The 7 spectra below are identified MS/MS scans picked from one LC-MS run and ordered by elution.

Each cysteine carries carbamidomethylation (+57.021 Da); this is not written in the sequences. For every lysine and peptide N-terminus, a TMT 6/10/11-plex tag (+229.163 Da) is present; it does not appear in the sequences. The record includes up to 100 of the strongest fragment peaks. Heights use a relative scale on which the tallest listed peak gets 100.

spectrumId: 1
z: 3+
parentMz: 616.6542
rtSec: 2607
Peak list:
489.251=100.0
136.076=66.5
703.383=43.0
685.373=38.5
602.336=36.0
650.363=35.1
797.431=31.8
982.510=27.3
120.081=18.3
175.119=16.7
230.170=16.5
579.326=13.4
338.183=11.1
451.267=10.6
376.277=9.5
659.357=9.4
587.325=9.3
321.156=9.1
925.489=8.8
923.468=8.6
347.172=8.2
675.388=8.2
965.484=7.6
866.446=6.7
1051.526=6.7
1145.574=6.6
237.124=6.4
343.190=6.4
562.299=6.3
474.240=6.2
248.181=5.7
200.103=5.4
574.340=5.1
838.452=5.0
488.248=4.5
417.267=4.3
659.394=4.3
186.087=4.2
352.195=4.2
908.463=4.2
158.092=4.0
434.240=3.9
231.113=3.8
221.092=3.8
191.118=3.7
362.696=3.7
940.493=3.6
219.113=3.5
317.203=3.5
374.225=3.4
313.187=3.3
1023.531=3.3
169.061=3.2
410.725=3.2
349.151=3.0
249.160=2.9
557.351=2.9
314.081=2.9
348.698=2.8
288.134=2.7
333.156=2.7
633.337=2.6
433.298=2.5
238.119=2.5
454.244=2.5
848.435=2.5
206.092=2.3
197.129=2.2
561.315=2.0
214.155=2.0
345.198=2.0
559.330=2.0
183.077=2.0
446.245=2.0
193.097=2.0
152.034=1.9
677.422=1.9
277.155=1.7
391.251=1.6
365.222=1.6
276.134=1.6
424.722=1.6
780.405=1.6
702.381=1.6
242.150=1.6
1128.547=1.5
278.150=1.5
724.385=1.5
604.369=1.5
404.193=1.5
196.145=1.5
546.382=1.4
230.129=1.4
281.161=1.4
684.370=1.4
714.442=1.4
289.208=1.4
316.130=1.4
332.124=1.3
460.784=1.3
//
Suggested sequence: SGDITYGQFAQLYR (0.99)
Modified residues: only the fixed ones
Bond coverage: 13 of 13
Precursor neutral mass: 1846.941 Da
Interpreted peaks: 489.251 [b3] | 136.076 [Y immonium] | 703.383 [b5] | 685.373 [b5-H2O] | 602.336 [b4] | 650.363 [y5] | 797.431 [y6] | 982.510 [y8] | 120.081 [F immonium] | 175.119 [y1] | 230.170 [whole tag] | 579.326 [y4] | 338.183 [y2] | 451.267 [y3] | 321.156 [y2-NH3] | 925.489 [y7] | 923.468 [b7] | 347.172 [QFA internal] | 675.388 [a5] | 965.484 [y8-NH3] | 866.446 [b6] | 1051.526 [b8] | 1145.574 [y9] | 562.299 [y4-NH3] | 200.103 [AQ internal] | 574.340 [a4] | 838.452 [a6] | 186.087 [GQ internal] | 908.463 [y7-NH3] | 158.092 [y1-NH3] | 434.240 [y3-NH3] | 221.092 [YG internal] | 191.118 [FA-CO internal] | 219.113 [FA internal] | 317.203 [b1] | 374.225 [b2] | 313.187 [AQL internal] | 1023.531 [a8] | 349.151 [YGQ internal] | 249.160 [LY-CO internal] | 333.156 [GQF internal] | 633.337 [y5-NH3] | 848.435 [b6-H2O] | 561.315 [y4-H2O] | 214.155 [QL-CO internal] | 193.097 [YG-CO internal] | 277.155 [LY internal] | 276.134 [QF internal] | 780.405 [y6-NH3] | 242.150 [QL internal] | 1128.547 [y9-NH3] | 404.193 [GQFA internal] | 289.208 [a1]

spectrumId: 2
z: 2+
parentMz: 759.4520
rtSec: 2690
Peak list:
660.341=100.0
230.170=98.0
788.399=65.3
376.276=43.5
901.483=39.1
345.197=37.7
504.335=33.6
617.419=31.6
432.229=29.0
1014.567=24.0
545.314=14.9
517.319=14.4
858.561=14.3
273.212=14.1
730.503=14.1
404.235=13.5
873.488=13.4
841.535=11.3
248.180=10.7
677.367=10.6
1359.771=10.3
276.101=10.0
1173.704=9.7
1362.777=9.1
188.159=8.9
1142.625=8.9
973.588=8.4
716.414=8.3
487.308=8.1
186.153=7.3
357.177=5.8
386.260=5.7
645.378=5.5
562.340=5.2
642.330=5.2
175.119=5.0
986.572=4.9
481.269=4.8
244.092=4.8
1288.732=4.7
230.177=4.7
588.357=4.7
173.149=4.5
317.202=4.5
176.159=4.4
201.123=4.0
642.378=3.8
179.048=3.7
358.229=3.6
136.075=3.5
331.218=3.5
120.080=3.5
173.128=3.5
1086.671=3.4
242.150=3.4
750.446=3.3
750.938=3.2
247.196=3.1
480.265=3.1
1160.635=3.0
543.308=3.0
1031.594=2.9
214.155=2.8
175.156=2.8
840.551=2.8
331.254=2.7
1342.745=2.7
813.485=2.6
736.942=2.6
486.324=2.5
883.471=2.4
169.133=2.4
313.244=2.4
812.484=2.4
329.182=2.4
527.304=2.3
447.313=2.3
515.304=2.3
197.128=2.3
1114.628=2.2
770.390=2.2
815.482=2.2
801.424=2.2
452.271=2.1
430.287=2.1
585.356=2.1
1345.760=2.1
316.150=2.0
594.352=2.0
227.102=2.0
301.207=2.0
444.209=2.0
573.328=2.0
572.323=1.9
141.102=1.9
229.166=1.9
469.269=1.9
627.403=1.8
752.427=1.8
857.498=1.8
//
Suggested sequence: DSLDQLLQK (0.99)
Modified residues: only the fixed ones
Bond coverage: 8 of 8
Precursor neutral mass: 1516.889 Da
Interpreted peaks: 660.341 [b4] | 230.170 [whole tag] | 788.399 [b5] | 376.276 [y1] | 901.483 [b6] | 345.197 [b1] | 504.335 [y2] | 617.419 [y3] | 432.229 [b2] | 1014.567 [b7] | 545.314 [b3] | 517.319 [a3] | 858.561 [y5] | 730.503 [y4] | 404.235 [a2] | 873.488 [a6] | 841.535 [y5-NH3] | 1173.704 [y8] | 1142.625 [b8] | 973.588 [y6] | 487.308 [y2-NH3] | 357.177 [LDQ internal] | 642.330 [b4-H2O] | 986.572 [a7] | 244.092 [DQ internal] | 317.202 [a1] | 201.123 [SL internal] | 173.128 [SL-CO internal] | 1086.671 [y7] | 242.150 [QL internal] | 750.446 [prec-H2O++] | 750.938 [prec-NH3++] | 214.155 [QL-CO internal] | 486.324 [y2-H2O] | 883.471 [b6-H2O] | 527.304 [b3-H2O] | 1114.628 [a8] | 770.390 [b5-H2O] | 316.150 [SLD internal] | 444.209 [SLDQ internal]

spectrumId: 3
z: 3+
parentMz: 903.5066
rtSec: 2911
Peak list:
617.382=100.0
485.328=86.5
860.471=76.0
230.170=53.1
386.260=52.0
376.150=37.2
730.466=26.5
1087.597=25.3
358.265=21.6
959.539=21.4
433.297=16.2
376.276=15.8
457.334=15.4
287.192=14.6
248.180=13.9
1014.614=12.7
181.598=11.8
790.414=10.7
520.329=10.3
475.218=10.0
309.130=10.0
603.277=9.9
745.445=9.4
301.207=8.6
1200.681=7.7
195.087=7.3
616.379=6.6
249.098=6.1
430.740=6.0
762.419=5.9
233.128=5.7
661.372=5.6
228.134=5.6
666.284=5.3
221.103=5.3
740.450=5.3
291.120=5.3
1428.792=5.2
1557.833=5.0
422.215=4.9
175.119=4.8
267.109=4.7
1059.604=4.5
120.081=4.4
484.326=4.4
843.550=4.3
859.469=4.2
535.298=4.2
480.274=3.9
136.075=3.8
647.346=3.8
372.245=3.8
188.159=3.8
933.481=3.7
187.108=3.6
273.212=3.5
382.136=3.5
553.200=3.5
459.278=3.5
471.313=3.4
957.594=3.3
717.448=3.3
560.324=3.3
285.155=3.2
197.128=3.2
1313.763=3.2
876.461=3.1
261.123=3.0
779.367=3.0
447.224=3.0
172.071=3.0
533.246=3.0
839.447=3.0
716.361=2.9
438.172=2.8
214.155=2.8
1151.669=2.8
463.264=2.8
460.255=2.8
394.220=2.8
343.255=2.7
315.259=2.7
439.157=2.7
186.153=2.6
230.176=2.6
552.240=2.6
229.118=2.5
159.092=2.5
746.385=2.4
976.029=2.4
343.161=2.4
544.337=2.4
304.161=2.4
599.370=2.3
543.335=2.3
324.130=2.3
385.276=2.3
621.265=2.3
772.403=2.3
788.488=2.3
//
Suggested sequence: GVVPYDVQIIDEHGNILPSGK (0.99)
Modified residues: only the fixed ones
Bond coverage: 19 of 20
Precursor neutral mass: 2707.498 Da
Interpreted peaks: 617.382 [y4] | 485.328 [b3] | 860.471 [b6] | 230.170 [whole tag] | 386.260 [b2] | 376.150 [PYD internal] | 730.466 [y5] | 1087.597 [b8] | 358.265 [a2] | 959.539 [b7] | 433.297 [y2] | 376.276 [y1] | 457.334 [a3] | 287.192 [b1] | 1014.614 [y8] | 520.329 [y3] | 475.218 [VPYD internal] | 309.130 [HGN internal] | 603.277 [PYDVQ internal] | 745.445 [b5] | 1200.681 [b9] | 195.087 [HG internal] | 249.098 [EH-H2O internal] | 233.128 [PY-CO internal] | 228.134 [VQ internal] | 1428.792 [b11] | 1557.833 [b12] | 422.215 [HGNI internal] | 267.109 [EH internal] | 1059.604 [a8] | 843.550 [y6] | 136.075 [Y immonium] | 933.481 [b15++] | 382.136 [DEH internal] | 957.594 [y7] | 717.448 [a5] | 285.155 [GNI internal] | 197.128 [VP internal] | 1313.763 [b10] | 876.461 [b14++] | 261.123 [PY internal] | 172.071 [GN internal] | 716.361 [PYDVQI internal] | 438.172 [EHGN internal] | 1151.669 [y9] | 439.157 [DEHG internal] | 229.118 [ID internal] | 343.161 [DVQ internal] | 599.370 [y4-H2O] | 324.130 [EHG internal]

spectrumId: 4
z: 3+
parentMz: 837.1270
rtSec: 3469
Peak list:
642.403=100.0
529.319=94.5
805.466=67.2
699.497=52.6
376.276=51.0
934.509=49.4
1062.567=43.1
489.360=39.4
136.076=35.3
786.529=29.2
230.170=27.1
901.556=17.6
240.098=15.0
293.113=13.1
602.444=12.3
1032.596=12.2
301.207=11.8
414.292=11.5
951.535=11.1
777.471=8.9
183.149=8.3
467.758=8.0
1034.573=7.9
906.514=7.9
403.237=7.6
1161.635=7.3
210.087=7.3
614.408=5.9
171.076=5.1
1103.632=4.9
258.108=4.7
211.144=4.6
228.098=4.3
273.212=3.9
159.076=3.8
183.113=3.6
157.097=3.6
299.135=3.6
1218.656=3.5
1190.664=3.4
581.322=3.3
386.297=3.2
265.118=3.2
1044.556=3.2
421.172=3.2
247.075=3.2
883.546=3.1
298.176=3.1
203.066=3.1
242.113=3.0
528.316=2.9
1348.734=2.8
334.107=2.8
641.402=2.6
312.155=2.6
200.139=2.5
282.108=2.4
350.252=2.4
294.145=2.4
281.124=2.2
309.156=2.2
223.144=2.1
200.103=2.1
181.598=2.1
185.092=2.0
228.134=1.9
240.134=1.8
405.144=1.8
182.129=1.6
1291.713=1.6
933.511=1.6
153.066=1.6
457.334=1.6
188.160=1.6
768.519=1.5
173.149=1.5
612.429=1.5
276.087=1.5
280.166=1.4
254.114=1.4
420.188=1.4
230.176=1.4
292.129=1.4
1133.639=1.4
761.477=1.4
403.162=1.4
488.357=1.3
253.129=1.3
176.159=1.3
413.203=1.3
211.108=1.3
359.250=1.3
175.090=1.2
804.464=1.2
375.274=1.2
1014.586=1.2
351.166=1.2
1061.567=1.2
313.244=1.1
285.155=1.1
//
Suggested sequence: AIDIYEQVGTSAMDSPLLK (0.99)
Modified residues: only the fixed ones
Bond coverage: 18 of 18
Precursor neutral mass: 2508.359 Da
Interpreted peaks: 642.403 [b4] | 529.319 [b3] | 805.466 [b5] | 699.497 [y4] | 376.276 [y1] | 934.509 [b6] | 1062.567 [b7] | 489.360 [y2] | 136.076 [Y immonium] | 786.529 [y5] | 230.170 [whole tag] | 901.556 [y6] | 240.098 [EQ-H2O internal] | 293.113 [YE internal] | 602.444 [y3] | 1032.596 [y7] | 301.207 [b1] | 414.292 [b2] | 777.471 [a5] | 183.149 [PL-CO internal] | 1034.573 [a7] | 906.514 [a6] | 1161.635 [b8] | 614.408 [a4] | 1103.632 [y8] | 258.108 [EQ internal] | 211.144 [PL internal] | 273.212 [a1] | 159.076 [GT internal] | 157.097 [VG internal] | 1218.656 [b9] | 1190.664 [y9] | 386.297 [a2] | 265.118 [YE-CO internal] | 1044.556 [b7-H2O] | 421.172 [YEQ internal] | 247.075 [MD internal] | 883.546 [y6-H2O] | 298.176 [SPL internal] | 203.066 [DS internal] | 1348.734 [y11] | 334.107 [MDS internal] | 200.139 [QV-CO internal] | 350.252 [y4++] | 185.092 [SP internal] | 228.134 [QV internal] | 405.144 [SAMD internal] | 1291.713 [y10] | 768.519 [y5-H2O] | 280.166 [SPL-H2O internal] | 1133.639 [a8] | 403.162 [YEQ-H2O internal] | 413.203 [DSPL internal] | 359.250 [y1-NH3] | 1014.586 [y7-H2O] | 285.155 [QVG internal]

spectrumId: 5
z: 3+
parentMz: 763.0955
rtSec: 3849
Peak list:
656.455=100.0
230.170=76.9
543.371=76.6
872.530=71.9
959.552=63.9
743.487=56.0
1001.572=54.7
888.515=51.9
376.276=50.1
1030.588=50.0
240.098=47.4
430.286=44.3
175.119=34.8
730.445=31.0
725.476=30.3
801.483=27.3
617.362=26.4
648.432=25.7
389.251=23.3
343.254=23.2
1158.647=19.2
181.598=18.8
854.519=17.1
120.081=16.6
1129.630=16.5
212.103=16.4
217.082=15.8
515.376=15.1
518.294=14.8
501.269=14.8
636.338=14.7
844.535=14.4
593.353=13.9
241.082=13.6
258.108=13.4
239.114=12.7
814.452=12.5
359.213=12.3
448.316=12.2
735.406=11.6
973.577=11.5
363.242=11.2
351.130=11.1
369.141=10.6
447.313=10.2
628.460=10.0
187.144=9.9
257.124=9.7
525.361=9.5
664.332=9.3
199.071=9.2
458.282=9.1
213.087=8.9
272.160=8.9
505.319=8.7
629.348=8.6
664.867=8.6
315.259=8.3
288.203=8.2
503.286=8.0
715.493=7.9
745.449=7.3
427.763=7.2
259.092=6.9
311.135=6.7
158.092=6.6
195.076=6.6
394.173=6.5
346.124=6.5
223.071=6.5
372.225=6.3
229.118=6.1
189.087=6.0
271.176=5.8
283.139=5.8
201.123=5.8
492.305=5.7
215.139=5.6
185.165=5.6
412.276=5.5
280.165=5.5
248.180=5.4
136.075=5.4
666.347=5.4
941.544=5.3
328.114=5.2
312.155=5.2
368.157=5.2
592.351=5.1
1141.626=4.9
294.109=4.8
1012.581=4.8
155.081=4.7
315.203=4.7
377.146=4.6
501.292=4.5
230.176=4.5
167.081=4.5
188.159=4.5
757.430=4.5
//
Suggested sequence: LSLLSEEQQAASALVETIR (0.99)
Modified residues: only the fixed ones
Bond coverage: 18 of 18
Precursor neutral mass: 2286.265 Da
Interpreted peaks: 656.455 [b4] | 230.170 [whole tag] | 543.371 [b3] | 872.530 [b6] | 959.552 [y9] | 743.487 [b5] | 1001.572 [b7] | 888.515 [y8] | 1030.588 [y10] | 240.098 [EQ-H2O internal] | 430.286 [b2] | 175.119 [y1] | 730.445 [y6] | 725.476 [b5-H2O] | 801.483 [y7] | 617.362 [y5] | 389.251 [y3] | 343.254 [b1] | 1158.647 [y11] | 854.519 [b6-H2O] | 1129.630 [b8] | 217.082 [SE internal] | 515.376 [a3] | 518.294 [y4] | 501.269 [y4-NH3] | 844.535 [a6] | 241.082 [EE-H2O internal] | 258.108 [EQ internal] | 973.577 [a7] | 628.460 [a4] | 187.144 [TI-CO internal] | 257.124 [QQ internal] | 525.361 [b3-H2O] | 199.071 [SE-H2O internal] | 272.160 [SAL internal] | 315.259 [a1] | 288.203 [y2] | 715.493 [a5] | 259.092 [EE internal] | 158.092 [y1-NH3] | 346.124 [SEE internal] | 372.225 [y3-NH3] | 229.118 [VE internal] | 189.087 [SE-CO internal] | 271.176 [y2-NH3] | 201.123 [SL internal] | 215.139 [TI internal] | 412.276 [b2-H2O] | 941.544 [y9-H2O] | 328.114 [SEE-H2O internal] | 1141.626 [y11-NH3] | 1012.581 [y10-H2O]

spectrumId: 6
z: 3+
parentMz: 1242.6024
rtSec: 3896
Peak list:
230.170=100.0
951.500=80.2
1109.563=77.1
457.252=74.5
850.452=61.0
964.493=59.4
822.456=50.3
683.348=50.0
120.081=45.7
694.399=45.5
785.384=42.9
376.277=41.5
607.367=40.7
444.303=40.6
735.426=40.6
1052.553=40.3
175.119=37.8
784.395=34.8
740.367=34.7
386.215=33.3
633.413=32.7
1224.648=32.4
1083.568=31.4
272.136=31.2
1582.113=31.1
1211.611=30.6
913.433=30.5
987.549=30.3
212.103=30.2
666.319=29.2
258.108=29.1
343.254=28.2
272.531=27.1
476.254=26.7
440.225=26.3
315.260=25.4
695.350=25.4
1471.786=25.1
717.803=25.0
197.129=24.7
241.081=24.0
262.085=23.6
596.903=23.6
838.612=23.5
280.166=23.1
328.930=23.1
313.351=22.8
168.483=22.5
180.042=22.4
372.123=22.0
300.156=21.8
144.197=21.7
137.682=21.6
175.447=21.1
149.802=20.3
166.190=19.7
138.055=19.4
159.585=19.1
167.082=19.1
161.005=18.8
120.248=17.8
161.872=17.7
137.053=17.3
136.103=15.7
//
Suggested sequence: LTYSQETCENLQEMLGELFTPVETPEAPNR (0.90)
Modified residues: only the fixed ones
Bond coverage: 14 of 29
Precursor neutral mass: 3724.785 Da
Interpreted peaks: 230.170 [whole tag] | 951.500 [b6] | 1109.563 [y10] | 457.252 [y4] | 822.456 [b5] | 683.348 [y6] | 120.081 [F immonium] | 694.399 [b4] | 607.367 [b3] | 444.303 [b2] | 1052.553 [b7] | 175.119 [y1] | 784.395 [y7] | 386.215 [y3] | 272.136 [y2-NH3] | 913.433 [y8] | 666.319 [y6-NH3] | 343.254 [b1] | 440.225 [y4-NH3] | 315.260 [a1] | 300.156 [LGE internal]

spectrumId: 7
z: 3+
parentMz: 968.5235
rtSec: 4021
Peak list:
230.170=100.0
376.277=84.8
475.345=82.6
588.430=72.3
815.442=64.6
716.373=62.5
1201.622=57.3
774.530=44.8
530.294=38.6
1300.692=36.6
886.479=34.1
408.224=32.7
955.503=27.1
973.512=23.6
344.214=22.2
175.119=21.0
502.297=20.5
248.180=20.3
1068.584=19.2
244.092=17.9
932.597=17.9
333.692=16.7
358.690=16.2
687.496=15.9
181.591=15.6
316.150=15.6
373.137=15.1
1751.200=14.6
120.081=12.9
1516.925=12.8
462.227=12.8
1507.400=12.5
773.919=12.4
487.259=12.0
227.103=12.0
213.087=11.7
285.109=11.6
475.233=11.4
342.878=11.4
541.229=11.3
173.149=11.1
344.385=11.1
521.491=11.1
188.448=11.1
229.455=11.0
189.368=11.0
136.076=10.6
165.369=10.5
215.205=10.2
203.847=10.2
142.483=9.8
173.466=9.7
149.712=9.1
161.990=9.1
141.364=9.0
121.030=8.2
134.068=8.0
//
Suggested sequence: NWWVASIDVVENEEASASVIVK (0.99)
Modified residues: only the fixed ones
Bond coverage: 14 of 21
Precursor neutral mass: 2902.549 Da
Interpreted peaks: 230.170 [whole tag] | 376.277 [y1] | 475.345 [y2] | 588.430 [y3] | 815.442 [b4] | 716.373 [b3] | 1201.622 [b8] | 774.530 [y5] | 530.294 [b2] | 1300.692 [b9] | 886.479 [b5] | 955.503 [b6-H2O] | 973.512 [b6] | 344.214 [b1] | 502.297 [a2] | 1068.584 [b7-H2O] | 244.092 [EN internal] | 932.597 [y7] | 687.496 [y4] | 316.150 [SID internal] | 373.137 [ENE internal]

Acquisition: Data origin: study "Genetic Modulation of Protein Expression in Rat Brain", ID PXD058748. The sample comes from Rattus norvegicus. Brain proteomes of two parental rat strains and 29 HXB/BXH recombinant inbred strains were profiled by TMT-based proteomics to map genetic regulation of protein expression. Runs are fractions of pooled TMT-labelled samples, so individual strains are mixed within each run. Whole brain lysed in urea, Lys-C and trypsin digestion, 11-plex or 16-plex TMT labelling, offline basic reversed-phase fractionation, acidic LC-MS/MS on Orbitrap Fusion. Conditions of this sample: material: whole brain. For digestion, trypsin was used. Fragmentation: HCD; instrument: Orbitrap Fusion.